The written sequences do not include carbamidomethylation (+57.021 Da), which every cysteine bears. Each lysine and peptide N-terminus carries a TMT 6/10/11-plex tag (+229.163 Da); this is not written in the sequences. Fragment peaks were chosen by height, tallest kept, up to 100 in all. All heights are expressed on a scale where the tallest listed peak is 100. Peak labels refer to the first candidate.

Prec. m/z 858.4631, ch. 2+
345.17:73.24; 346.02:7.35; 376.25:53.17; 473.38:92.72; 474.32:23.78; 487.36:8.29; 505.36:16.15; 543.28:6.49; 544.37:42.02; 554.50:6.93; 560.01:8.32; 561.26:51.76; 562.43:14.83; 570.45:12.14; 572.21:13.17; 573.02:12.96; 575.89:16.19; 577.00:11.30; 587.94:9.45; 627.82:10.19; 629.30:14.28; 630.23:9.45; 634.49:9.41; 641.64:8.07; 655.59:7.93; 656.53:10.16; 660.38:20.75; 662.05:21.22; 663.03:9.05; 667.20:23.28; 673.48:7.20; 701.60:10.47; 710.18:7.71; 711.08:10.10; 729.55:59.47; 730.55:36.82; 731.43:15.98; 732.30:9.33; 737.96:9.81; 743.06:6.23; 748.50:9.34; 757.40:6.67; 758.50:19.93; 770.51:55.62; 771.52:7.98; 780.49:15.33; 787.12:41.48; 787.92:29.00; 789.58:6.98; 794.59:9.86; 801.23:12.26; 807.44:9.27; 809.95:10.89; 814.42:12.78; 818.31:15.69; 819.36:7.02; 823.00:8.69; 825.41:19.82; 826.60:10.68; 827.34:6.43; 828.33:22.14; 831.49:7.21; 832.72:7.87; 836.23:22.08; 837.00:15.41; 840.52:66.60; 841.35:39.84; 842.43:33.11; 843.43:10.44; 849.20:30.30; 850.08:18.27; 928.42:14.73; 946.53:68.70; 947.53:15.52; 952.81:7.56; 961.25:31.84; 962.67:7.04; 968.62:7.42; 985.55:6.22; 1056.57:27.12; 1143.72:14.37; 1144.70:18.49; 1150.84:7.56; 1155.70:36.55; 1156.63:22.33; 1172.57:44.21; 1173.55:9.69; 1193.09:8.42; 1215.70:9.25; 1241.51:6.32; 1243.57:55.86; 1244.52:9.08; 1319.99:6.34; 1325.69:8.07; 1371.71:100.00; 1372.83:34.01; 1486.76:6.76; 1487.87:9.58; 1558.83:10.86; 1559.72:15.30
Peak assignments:
- y11, 1371.71
- y2, 473.38
- b1, 345.17
- b7, 946.53
- b10, 1243.57
- y5, 770.51
- y1, 376.25
- b3, 561.26
- b9, 1172.57
- y3, 544.37
- y9, 1155.70
- y11 iso1, 1372.83
- parent-18(2+), 849.20
- y8, 1056.57
- y2 iso1, 474.32
- y9 iso1, 1156.63
- b4, 660.38
- b7 iso1, 947.53
- b3 iso1, 562.43
- b7-18, 928.42
- b9 iso1, 1173.55
- b10 iso1, 1244.52
- y5 iso1, 771.52
- y7-17, 968.62
- a6, 831.49
- y4, 673.48
- b3-18, 543.28
- y7, 985.55
Candidates:
1) N[Deamidated]TDVAQSPEAPK, secure, 99%
Modifications: deamidation on N1 | Calculated monoisotopic mass: 1714.9143 Da | Bonds covered: 9 of 11 | Protein: Ribosome-binding protein 1 (RRBP1, Q9P2E9)

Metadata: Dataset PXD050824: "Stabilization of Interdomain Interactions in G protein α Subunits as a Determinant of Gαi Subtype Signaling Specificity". Species: Homo sapiens. Enzyme used for proteolysis: trypsin. MS instrument: Orbitrap Fusion | fragmentation: CID. Fragment masses are of low resolution, good to about 0.5 m/z.